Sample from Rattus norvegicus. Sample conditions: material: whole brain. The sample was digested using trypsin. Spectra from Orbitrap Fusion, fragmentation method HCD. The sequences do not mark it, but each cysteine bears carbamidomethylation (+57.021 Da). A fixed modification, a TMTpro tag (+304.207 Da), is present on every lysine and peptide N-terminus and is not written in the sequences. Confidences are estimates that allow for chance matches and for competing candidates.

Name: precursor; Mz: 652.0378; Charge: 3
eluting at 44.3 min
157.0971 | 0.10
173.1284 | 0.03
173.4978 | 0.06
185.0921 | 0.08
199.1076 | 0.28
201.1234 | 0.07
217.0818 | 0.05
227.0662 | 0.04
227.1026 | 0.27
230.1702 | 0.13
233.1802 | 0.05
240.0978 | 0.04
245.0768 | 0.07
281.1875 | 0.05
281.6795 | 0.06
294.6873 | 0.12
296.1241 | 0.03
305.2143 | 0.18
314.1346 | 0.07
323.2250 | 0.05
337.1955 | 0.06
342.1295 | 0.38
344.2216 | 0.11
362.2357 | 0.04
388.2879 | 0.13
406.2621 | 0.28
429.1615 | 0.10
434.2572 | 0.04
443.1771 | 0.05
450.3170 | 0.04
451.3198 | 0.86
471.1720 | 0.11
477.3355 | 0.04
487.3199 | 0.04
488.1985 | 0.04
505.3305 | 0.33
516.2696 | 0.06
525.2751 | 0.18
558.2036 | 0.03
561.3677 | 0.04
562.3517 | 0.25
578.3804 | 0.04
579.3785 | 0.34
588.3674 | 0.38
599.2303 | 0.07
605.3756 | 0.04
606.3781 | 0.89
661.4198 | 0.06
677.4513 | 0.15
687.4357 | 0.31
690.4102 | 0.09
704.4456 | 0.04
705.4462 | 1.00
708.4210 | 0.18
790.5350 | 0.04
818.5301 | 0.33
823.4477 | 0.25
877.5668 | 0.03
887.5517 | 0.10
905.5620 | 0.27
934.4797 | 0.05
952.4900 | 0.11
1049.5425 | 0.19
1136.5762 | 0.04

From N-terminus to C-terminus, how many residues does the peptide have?
A total of 12 residues.

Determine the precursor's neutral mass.
1953.092 Da, from (m/z − 1.00728) × 3.

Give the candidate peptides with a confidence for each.
TVTVISPEDEQK, 99%

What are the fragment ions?
705.45 = b4, 606.38 = b3, 451.32 = y1, 588.37 = b3-H2O, 342.13 = int. PED, 579.38 = y2, 818.53 = b5, 505.33 = b2, 687.44 = b4-H2O, 406.26 = b1, 199.11 = int. PE-CO, 227.10 = int. PE, 905.56 = b6, 823.45 = y4, 562.35 = y2-NH3, 1049.54 = y6, 305.21 = tag ion, 708.42 = y3, 525.28 = y6^2, 677.45 = a4, 471.17 = int. PEDE, 952.49 = y5, 429.16 = int. SPED, 157.10 = int. SP-CO, 887.55 = b6-H2O, 690.41 = y3-H2O, 185.09 = int. SP, 245.08 = int. ED, 201.12 = int. VT, 314.13 = int. SPE, 599.23 = int. PEDEQ, 281.68 = y2-NH3^2, 516.27 = y6-H2O^2, 934.48 = y5-H2O, 217.08 = int. ED-CO, 1136.58 = y7, 790.54 = a5, 487.32 = b2-H2O, 561.37 = y2-H2O, 227.07 = int. ED-H2O, 578.38 = a3, 477.34 = a2, 877.57 = a6, 296.12 = int. SPE-H2O, 173.13 = int. VT-CO

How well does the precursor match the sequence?
We calculate m/z 652.0378, so the error is 0.0 ppm.

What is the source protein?
SBF1/SBF2 domain-containing protein (6430548M08Rikl, A6IZL7), residues 270 to 281.

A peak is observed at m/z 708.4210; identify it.
The ion y3 gives the peak at m/z 708.4210; it corresponds to the last 3 residues (EQK), charge 1+.